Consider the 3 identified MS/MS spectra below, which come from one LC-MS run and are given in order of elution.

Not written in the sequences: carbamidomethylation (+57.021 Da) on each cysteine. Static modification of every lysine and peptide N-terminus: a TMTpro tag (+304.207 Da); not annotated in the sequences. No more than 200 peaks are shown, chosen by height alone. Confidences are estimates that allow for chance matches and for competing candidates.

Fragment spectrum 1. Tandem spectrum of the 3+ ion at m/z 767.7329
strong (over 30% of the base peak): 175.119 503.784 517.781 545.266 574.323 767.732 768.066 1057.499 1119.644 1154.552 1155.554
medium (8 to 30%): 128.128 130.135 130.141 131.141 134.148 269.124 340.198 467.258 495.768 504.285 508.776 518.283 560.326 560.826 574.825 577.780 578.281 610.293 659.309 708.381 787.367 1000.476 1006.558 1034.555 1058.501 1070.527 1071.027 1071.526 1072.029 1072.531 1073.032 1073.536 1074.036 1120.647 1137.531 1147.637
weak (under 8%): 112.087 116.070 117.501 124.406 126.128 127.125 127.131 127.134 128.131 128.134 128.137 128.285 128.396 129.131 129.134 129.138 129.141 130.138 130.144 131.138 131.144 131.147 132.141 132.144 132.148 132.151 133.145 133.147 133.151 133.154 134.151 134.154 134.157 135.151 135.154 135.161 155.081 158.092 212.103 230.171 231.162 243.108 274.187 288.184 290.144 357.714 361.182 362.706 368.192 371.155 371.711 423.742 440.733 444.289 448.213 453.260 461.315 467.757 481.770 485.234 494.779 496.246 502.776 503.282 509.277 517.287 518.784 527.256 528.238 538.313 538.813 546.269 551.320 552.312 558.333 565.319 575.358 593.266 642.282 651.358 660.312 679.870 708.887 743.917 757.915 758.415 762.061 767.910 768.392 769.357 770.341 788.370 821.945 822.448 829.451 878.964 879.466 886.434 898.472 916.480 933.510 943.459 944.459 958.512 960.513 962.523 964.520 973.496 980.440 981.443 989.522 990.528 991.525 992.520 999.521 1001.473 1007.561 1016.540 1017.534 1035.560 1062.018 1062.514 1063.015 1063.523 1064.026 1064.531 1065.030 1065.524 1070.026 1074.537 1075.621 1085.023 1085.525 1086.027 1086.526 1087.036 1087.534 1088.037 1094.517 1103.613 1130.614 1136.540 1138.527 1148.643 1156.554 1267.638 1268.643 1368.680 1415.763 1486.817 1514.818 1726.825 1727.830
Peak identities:
- y(1) +R, 175.119
- y(2) +D, 290.144
- y(3) +A, 361.182
- y(4) +S, 448.213
- y(5) +P, 545.266
- y(6) +N, 659.309
- y(7) +Q, 787.367
- y(8) +V, 886.434
- y(9) +G, 943.459
- y(10) +G, 1000.476
- y(11) +G, 1057.499
- y(12) +P, 1154.552
- y(12)++, 577.780
- y(13) +L, 1267.638
- y(14) +T, 1368.680
- y(18), 1726.825
- b(1) +R, 461.315
- b(1)++, 231.162
- b(2) +N, 575.358
- b(2)++, 288.184
- b(5)++ +PSS, 423.742
- b(6) +S, 933.510
- b(6)++, 467.258
- b(7) +T, 1034.555
- b(7)++, 517.781
- b(8) +L, 1147.637
- b(8)++, 574.323
- b(10)++ +PG, 651.358
- b(11)++ +G, 679.870
- b(12) +G, 1415.763
- b(12)++, 708.381
- b(13) +V, 1514.818
- b(13)++, 757.915
- b(14)++ +Q, 821.945
- b(15)++ +N, 878.964
- y(1)-NH3, 158.092
- y(5)-H2O, 527.256
- y(5)-NH3, 528.238
- y(6)-NH3, 642.282
- y(7)-H2O, 769.357
- y(7)-NH3, 770.341
- y(12)-H2O, 1136.540
- y(12)-NH3, 1137.531
- b(2)-NH3, 558.333
- b(4)-NH3++, 371.711
- b(5)-NH3, 829.451
- b(6)-NH3, 916.480
- b(7)-H2O, 1016.540
- b(7)-H2O++, 508.776
- b(8)-NH3, 1130.614
- b(8)-H2O++, 565.319
- a(7), 1006.558
- a(8), 1119.644
- prec-NH3+++, 762.061
- prec+++, 767.732
- PG internal, 155.081
- NP internal, 212.103
- QN internal, 243.108
- PGGG internal, 269.124
- PGGGV internal, 368.192
- PSAD internal, 371.155
- immonium R-NH3, 112.087
- reporter, 126.128
- reporter, 127.125
- reporter, 127.131
- reporter, 127.134
- reporter, 128.128
- reporter, 128.131
- reporter, 128.134
- reporter, 128.137
- reporter, 129.131
- reporter, 129.134
- reporter, 129.138
- reporter, 129.141
- reporter, 130.135
- reporter, 130.138
- reporter, 130.141
- reporter, 130.144
- reporter, 131.138
- reporter, 131.141
- reporter, 131.144
- reporter, 131.147
- reporter, 132.141
- reporter, 132.144
- reporter, 132.148
- reporter, 132.151
- reporter, 133.145
- reporter, 133.147
- reporter, 133.151
- reporter, 133.154
- reporter, 134.148
- reporter, 134.151
- reporter, 134.154
- reporter, 134.157
- reporter, 135.151
- reporter, 135.154
- reporter, 135.161
- b(6)++ isotope, 467.757
- b(7)-H2O++ isotope, 509.277
- b(7)++ isotope, 518.283
- b(7)++ 2nd isotope, 518.784
- y(5) isotope, 546.269
- b(8)++ isotope, 574.825
- y(12)++ isotope, 578.281
- y(6) isotope, 660.312
- b(12)++ isotope, 708.887
- b(13)++ isotope, 758.415
- prec+++ isotope, 768.066
- y(7) isotope, 788.370
- b(14)++ isotope, 822.448
- b(15)++ isotope, 879.466
- y(9) isotope, 944.459
- y(10) isotope, 1001.473
- a(7) isotope, 1007.561
- b(7) isotope, 1035.560
- y(11) isotope, 1058.501
- a(8) isotope, 1120.647
- y(12)-NH3 isotope, 1138.527
- b(8) isotope, 1148.643
- y(12) isotope, 1155.554
- y(12) 2nd isotope, 1156.554
- y(13) isotope, 1268.643
- y(18) isotope, 1727.830
ID: RNPSSSTLPGGGVQNPSADR (confidence 99%)
Molecular formula: C88[13C]7H158N30[15N]2O34
Monoisotopic mass: 2300.1794 Da
Bonds covered: 17 of 19
Stretches of unproven order: P3-S5

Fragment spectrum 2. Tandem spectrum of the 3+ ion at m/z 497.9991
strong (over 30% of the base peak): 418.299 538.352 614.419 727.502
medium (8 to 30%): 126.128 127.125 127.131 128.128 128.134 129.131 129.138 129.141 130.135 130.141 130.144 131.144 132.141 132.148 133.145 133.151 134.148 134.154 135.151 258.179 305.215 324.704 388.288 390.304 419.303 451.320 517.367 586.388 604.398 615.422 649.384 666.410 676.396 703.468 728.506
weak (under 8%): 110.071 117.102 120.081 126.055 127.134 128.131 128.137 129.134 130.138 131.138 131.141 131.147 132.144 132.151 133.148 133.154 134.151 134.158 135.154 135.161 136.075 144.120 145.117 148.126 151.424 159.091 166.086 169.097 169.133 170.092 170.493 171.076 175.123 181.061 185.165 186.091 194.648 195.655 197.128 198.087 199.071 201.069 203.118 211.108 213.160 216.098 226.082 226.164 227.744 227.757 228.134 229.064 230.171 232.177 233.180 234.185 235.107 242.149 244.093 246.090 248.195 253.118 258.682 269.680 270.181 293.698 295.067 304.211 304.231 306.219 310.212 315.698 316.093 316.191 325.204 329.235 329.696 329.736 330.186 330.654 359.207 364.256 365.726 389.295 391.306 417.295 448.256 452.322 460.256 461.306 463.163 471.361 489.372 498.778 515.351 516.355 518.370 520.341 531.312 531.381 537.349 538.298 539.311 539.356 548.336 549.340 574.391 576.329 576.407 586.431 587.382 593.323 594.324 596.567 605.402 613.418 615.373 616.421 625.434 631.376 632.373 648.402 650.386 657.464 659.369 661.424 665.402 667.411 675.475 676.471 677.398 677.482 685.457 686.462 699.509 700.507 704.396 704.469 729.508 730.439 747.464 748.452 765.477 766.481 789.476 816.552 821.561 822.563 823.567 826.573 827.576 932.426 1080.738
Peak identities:
- y(1) +K, 451.320
- y(1)++, 226.164
- y(2) +S, 538.352
- y(2)++, 269.680
- y(3) +Q, 666.410
- y(4) +V, 765.477
- b(1) +I, 418.299
- b(2) +P, 515.351
- b(3) +V, 614.419
- b(4) +L, 727.502
- b(5) +V, 826.573
- y(2)-H2O, 520.341
- y(3)-H2O, 648.402
- y(3)-NH3, 649.384
- y(3)-H2O++, 324.704
- y(4)-H2O, 747.464
- y(4)-NH3, 748.452
- a(1), 390.304
- a(4), 699.509
- PV-CO internal, 169.133
- VL-CO internal, 185.165
- PV internal, 197.128
- QS-H2O internal, 198.087
- VL internal, 213.160
- QS internal, 216.098
- VQ internal, 228.134
- PVL internal, 310.212
- tag ion, 305.215
- reporter, 126.128
- reporter, 127.125
- reporter, 127.131
- reporter, 127.134
- reporter, 128.128
- reporter, 128.131
- reporter, 128.134
- reporter, 128.137
- reporter, 129.131
- reporter, 129.134
- reporter, 129.138
- reporter, 129.141
- reporter, 130.135
- reporter, 130.138
- reporter, 130.141
- reporter, 130.144
- reporter, 131.138
- reporter, 131.141
- reporter, 131.144
- reporter, 131.147
- reporter, 132.141
- reporter, 132.144
- reporter, 132.148
- reporter, 132.151
- reporter, 133.145
- reporter, 133.148
- reporter, 133.151
- reporter, 133.154
- reporter, 134.148
- reporter, 134.151
- reporter, 134.154
- reporter, 134.158
- reporter, 135.151
- reporter, 135.154
- reporter, 135.161
- y(2)++ isotope, 270.181
- tag ion isotope, 306.219
- y(3)-H2O++ isotope, 325.204
- a(1) isotope, 391.306
- b(1) isotope, 419.303
- y(1) isotope, 452.322
- b(2) isotope, 516.355
- y(2) isotope, 539.356
- b(3) isotope, 615.422
- b(3) 2nd isotope, 616.421
- y(3)-NH3 isotope, 650.386
- y(3) isotope, 667.411
- a(4) isotope, 700.507
- b(4) isotope, 728.506
- b(4) 2nd isotope, 729.508
- y(4) isotope, 766.481
- b(5) isotope, 827.576
ID: IPVLVQSK (confidence 99%)
Molecular formula: C57[13C]14H124N12[15N]4O17
Monoisotopic mass: 1490.9681 Da
Bonds covered: 7 of 7
Stretches of unproven order: none

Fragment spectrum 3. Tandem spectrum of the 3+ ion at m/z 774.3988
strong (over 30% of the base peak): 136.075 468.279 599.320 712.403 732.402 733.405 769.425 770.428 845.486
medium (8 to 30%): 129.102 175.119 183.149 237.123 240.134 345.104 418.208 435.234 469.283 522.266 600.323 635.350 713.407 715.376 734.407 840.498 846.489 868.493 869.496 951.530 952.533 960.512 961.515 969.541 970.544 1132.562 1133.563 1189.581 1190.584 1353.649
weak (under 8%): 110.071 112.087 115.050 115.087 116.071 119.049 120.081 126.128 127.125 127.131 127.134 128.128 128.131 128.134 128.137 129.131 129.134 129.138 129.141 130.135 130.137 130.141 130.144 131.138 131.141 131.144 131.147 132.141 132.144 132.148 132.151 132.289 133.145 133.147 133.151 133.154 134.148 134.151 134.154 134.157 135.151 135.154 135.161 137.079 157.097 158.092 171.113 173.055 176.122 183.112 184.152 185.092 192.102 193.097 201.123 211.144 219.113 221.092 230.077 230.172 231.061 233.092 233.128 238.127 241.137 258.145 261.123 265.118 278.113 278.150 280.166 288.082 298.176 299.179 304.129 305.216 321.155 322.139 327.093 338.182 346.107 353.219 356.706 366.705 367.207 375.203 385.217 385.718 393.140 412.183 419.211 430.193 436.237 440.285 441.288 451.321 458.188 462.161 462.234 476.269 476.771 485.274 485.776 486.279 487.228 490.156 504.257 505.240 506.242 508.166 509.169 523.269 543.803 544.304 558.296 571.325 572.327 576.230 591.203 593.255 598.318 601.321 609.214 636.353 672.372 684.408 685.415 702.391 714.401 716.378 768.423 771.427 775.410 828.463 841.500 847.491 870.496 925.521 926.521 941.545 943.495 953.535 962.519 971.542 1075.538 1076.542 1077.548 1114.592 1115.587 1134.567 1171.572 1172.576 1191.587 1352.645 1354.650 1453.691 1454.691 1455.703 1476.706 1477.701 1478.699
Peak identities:
- y(1) +R, 175.119
- y(2) +Y, 338.182
- y(3) +P, 435.234
- y(4) +S, 522.266
- y(5) +L, 635.350
- y(6) +P, 732.402
- y(6)++, 366.705
- y(7) +I, 845.486
- y(8) +D, 960.512
- y(9) +D, 1075.538
- y(10) +G, 1132.562
- y(11) +G, 1189.581
- y(12) +Y, 1352.645
- y(13) +T, 1453.691
- b(1) +Y, 468.279
- b(2) +M, 599.320
- b(3) +I, 712.403
- b(4) +G, 769.425
- b(5) +V, 868.493
- b(6) +T, 969.541
- b(11), 1476.706
- y(1)-NH3, 158.092
- y(2)-NH3, 321.155
- y(3)-NH3, 418.208
- y(4)-H2O, 504.257
- y(4)-NH3, 505.240
- y(6)-NH3, 715.376
- y(7)-NH3, 828.463
- y(8)-NH3, 943.495
- y(11)-H2O, 1171.572
- b(6)-H2O, 951.530
- b(7)-H2O, 1114.592
- a(1), 440.285
- a(2), 571.325
- a(3), 684.408
- a(5), 840.498
- a(6), 941.545
- GG internal, 115.050
- GV-CO internal, 129.102
- GV internal, 157.097
- IG internal, 171.113
- GD internal, 173.055
- VT-H2O internal, 183.112
- IP-CO internal, 183.149
- SP internal, 185.092
- YG-CO internal, 193.097
- VT internal, 201.123
- IP internal, 211.144
- YG internal, 221.092
- GGD internal, 230.077
- DD internal, 231.061
- PY-CO internal, 233.128
- TY-CO internal, 237.123
- GVT-H2O internal, 240.134
- GVT internal, 258.145
- PY internal, 261.123
- TY internal, 265.118
- YGG internal, 278.113
- PLS-H2O internal, 280.166
- GDD internal, 288.082
- PLS internal, 298.176
- TYG-H2O internal, 304.129
- TYG internal, 322.139
- GGDD internal, 345.104
- YGGD internal, 393.140
- immonium R-NH3, 112.087
- immonium Y, 136.075
- tag ion, 305.216
- reporter, 126.128
- reporter, 127.125
- reporter, 127.131
- reporter, 127.134
- reporter, 128.128
- reporter, 128.131
- reporter, 128.134
- reporter, 128.137
- reporter, 129.131
- reporter, 129.134
- reporter, 129.138
- reporter, 129.141
- reporter, 130.135
- reporter, 130.137
- reporter, 130.141
- reporter, 130.144
- reporter, 131.138
- reporter, 131.141
- reporter, 131.144
- reporter, 131.147
- reporter, 132.141
- reporter, 132.144
- reporter, 132.148
- reporter, 132.151
- reporter, 133.145
- reporter, 133.147
- reporter, 133.151
- reporter, 133.154
- reporter, 134.148
- reporter, 134.151
- reporter, 134.154
- reporter, 134.157
- reporter, 135.151
- reporter, 135.154
- reporter, 135.161
- immonium Y isotope, 137.079
- y(1) isotope, 176.122
- IP-CO internal isotope, 184.152
- TY-CO internal isotope, 238.127
- GVT-H2O internal isotope, 241.137
- PLS internal isotope, 299.179
- GGDD internal isotope, 346.107
- y(6)++ isotope, 367.207
- y(3)-NH3 isotope, 419.211
- y(3) isotope, 436.237
- a(1) isotope, 441.288
- b(1) isotope, 469.283
- y(4)-NH3 isotope, 506.242
- y(4) isotope, 523.269
- a(2) isotope, 572.327
- b(2) isotope, 600.323
- b(2) 2nd isotope, 601.321
- y(5) isotope, 636.353
- a(3) isotope, 685.415
- b(3) isotope, 713.407
- y(6)-NH3 isotope, 716.378
- y(6) isotope, 733.405
- y(6) 2nd isotope, 734.407
- b(4) isotope, 770.428
- b(4) 2nd isotope, 771.427
- a(5) isotope, 841.500
- y(7) isotope, 846.489
- y(7) 2nd isotope, 847.491
- b(5) isotope, 869.496
- b(5) 2nd isotope, 870.496
- b(6)-H2O isotope, 952.533
- b(6)-H2O 2nd isotope, 953.535
- y(8) isotope, 961.515
- y(8) 2nd isotope, 962.519
- b(6) isotope, 970.544
- b(6) 2nd isotope, 971.542
- y(9) isotope, 1076.542
- y(9) 2nd isotope, 1077.548
- b(7)-H2O isotope, 1115.587
- y(10) isotope, 1133.563
- y(10) 2nd isotope, 1134.567
- y(11)-H2O isotope, 1172.576
- y(11) isotope, 1190.584
- y(11) 2nd isotope, 1191.587
- y(12) isotope, 1353.649
- y(12) 2nd isotope, 1354.650
- y(13) isotope, 1454.691
- y(13) 2nd isotope, 1455.703
- b(11) isotope, 1477.701
- b(11) 2nd isotope, 1478.699
ID: YMIGVTYGGDDIPLSPYR (confidence 99%)
Molecular formula: C100[13C]7H162N22[15N]2O31S
Monoisotopic mass: 2320.1734 Da
Bonds covered: 17 of 17
Stretches of unproven order: none

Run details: The analysed material came from Homo sapiens. Sample conditions: material: cells. enzyme=trypsin. Fragmentation | HCD.